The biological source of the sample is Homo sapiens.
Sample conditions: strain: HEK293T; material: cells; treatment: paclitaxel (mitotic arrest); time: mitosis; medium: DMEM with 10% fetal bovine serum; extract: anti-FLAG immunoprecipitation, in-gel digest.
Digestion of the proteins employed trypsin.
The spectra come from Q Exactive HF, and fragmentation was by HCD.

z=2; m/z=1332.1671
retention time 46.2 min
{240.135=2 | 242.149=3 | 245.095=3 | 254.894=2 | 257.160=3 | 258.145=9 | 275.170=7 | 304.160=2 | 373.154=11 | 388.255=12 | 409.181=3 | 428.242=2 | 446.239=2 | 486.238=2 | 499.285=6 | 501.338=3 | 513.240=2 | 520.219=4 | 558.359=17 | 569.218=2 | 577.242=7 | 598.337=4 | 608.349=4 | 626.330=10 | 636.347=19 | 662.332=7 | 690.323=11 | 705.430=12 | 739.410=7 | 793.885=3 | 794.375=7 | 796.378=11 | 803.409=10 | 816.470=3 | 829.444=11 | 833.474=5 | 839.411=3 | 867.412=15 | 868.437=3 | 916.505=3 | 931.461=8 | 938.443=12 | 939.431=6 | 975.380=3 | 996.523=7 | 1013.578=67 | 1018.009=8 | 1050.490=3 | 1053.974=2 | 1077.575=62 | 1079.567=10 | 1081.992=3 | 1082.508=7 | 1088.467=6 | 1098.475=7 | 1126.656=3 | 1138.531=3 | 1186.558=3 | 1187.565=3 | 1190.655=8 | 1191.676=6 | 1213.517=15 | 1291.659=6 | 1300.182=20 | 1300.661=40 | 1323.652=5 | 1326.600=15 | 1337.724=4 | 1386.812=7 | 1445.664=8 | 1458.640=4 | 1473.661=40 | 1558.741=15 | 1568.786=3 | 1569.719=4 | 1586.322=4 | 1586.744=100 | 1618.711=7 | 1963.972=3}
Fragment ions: internal-IQ at 242.15, internal-PM(ox) at 245.10, y2-H2O+ at 257.16, y2-NH3+ at 258.15, y2+ at 275.17, internal-PM(ox)Q at 373.15, y3+ at 388.26, internal-EAAH at 409.18, b4+ at 428.24, internal-QFGI at 446.24, internal-IPM(ox)Q at 486.24, b5+ at 499.29, y4+ at 501.34, internal-PM(ox)QF at 520.22, y5+ at 558.36, internal-PM(ox)QFG at 577.24, a6+ at 608.35, b6+ at 636.35, internal-PM(ox)QFGI at 690.32, y6+ at 705.43, b14++ at 793.89, b7+ at 796.38, y7-NH3+ at 816.47, y7+ at 833.47, b8+ at 867.41, b9+ at 938.44, y9-CH4SO+ at 1013.58, y9+ at 1077.58, b19++ at 1081.99, b10+ at 1098.48, y10-CH4SO+ at 1126.66, b20++ at 1138.53, b21-NH3++ at 1186.56, y10+ at 1190.66, b11+ at 1213.52, precursor-NH3++ at 1323.65, b12+ at 1326.60, y11+ at 1337.72, y12-CH4SO+ at 1386.81, a13+ at 1445.66, b13+ at 1473.66, a14+ at 1558.74, b14-NH3+ at 1569.72, b14+ at 1586.74, y17-CH4SO+ at 1963.97
Ranking: {"KVEAAHC(cam)AAC(cam)DLFIPM(ox)QFGIIQK": "99%"}
Formula: C118H187N31O33S3
Calculated mass: 2662.3070 Da
Precursor mass error: +4.8 ppm
Share of listed intensity explained: 71%
Bond coverage: 17 of 22
Measured neutral mass: 2662.320 Da
Order not fixed by the main ion series: K1-A4, P15-M16, Q22-K23